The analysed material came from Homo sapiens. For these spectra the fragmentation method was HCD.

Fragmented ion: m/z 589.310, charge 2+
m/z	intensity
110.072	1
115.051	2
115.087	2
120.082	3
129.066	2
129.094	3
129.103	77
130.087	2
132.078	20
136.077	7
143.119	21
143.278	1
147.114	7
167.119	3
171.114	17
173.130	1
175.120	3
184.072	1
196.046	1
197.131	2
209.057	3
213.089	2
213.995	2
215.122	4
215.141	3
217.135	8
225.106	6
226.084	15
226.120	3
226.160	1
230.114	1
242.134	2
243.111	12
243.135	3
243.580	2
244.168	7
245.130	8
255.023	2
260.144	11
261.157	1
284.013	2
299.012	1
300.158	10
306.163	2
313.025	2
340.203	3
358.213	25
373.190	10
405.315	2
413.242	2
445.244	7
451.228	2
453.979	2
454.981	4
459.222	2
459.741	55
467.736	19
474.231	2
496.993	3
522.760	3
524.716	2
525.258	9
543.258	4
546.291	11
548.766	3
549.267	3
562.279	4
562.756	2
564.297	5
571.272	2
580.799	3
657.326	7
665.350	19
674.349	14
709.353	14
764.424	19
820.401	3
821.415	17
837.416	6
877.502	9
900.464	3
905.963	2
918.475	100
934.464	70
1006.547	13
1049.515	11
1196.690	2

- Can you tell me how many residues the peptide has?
  11 amino acid residues.

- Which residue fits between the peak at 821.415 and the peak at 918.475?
  gap=97.060; residue=proline (P); residue mass=97.053

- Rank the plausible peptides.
  KMPFQTSPGGK
Conf.: very strong, 99%
Runners-up: none found

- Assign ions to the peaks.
  120.08	immonium F
129.10	y1-H2O
130.09	y1-NH3
147.11	y1
242.13	b2-H2O
260.14	b2
261.16	y3
358.21	y4
373.19	PFQ internal
445.24	y5
451.23	y9-NH3²⁺
459.74	y9²⁺
525.26	y10²⁺
546.29	y6
580.80	precursor-NH3²⁺
657.33	y7-NH3
674.35	y7
820.40	b7
821.42	y8
900.46	y9-H2O
918.48	y9
1049.52	y10

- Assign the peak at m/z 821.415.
  m/z 821.415 is y8: the last 8 residues (FQTSPGGK), charge 1+.